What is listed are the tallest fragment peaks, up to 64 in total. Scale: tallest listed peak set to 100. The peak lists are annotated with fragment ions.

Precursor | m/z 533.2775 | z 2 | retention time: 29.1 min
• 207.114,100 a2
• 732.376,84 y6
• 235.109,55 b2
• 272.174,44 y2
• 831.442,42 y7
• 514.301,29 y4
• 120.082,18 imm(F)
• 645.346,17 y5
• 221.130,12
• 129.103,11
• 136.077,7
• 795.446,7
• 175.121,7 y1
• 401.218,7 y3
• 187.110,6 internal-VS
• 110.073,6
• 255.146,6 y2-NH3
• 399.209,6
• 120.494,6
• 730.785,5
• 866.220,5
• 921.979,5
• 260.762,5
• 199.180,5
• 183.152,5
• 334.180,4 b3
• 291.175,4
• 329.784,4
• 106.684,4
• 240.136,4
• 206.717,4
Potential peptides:
1. SFVSMIEPR	99%
Modified residues: none
Calculated mass: 1064.5325 Da
Protein: Demethylmenaquinone methyltransferase (menG, A0A4P6HPX6)
Location: 35-43
Precursor neutral mass: 1064.540 Da

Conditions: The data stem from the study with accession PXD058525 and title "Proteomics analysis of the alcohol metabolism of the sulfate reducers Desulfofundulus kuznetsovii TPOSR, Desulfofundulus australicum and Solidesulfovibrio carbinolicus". Experimental condition: material: cells; genotype: wild type; treatment: electron donor: ethanol; dose: 20 mM; medium: sulfate basal medium with cobalt and vitamin B12; time: mid-exponential phase. Protein cleavage by trypsin. The measurements used Orbitrap Exploris 480 as the mass spectrometer and HCD for fragmentation.